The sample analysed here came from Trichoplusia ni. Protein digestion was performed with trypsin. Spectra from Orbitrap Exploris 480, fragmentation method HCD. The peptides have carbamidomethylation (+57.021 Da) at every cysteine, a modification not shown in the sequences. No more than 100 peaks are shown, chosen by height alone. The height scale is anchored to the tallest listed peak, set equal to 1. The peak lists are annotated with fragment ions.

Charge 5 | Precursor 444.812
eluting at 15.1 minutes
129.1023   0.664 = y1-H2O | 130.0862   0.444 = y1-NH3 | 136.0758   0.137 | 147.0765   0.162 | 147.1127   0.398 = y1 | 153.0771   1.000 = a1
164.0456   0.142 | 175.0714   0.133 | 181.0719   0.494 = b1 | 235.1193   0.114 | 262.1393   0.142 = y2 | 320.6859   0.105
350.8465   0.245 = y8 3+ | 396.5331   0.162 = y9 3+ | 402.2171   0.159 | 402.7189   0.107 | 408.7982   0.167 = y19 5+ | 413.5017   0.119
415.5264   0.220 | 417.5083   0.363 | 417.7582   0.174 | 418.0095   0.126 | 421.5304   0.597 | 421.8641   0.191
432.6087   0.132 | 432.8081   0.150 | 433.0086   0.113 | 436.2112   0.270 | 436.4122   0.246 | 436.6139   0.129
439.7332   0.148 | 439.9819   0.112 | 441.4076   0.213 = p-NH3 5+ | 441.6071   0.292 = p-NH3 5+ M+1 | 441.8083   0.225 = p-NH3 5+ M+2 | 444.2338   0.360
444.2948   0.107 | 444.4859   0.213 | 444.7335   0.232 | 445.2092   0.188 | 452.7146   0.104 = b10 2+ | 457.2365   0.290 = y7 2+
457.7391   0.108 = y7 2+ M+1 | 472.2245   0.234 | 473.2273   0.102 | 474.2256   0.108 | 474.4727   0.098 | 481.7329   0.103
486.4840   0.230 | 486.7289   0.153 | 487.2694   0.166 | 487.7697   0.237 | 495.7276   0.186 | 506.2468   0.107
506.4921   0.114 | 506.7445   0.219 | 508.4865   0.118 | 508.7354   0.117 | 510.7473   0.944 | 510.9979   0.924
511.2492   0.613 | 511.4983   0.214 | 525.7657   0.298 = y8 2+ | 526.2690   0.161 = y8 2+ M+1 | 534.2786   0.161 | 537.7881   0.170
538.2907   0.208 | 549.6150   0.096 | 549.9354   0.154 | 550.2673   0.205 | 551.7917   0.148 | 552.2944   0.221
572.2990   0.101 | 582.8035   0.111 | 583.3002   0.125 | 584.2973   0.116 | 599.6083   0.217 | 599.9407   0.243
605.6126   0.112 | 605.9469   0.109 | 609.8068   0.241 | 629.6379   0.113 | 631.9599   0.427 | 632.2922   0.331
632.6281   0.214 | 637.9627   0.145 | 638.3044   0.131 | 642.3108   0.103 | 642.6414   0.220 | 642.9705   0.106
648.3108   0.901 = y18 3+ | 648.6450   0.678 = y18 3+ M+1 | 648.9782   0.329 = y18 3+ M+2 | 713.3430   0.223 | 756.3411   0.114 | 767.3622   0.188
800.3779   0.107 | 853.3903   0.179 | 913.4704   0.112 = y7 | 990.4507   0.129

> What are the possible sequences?
[Carbamyl]-HPGGRGNAGGEHHHRINMDK
Match confidence: strong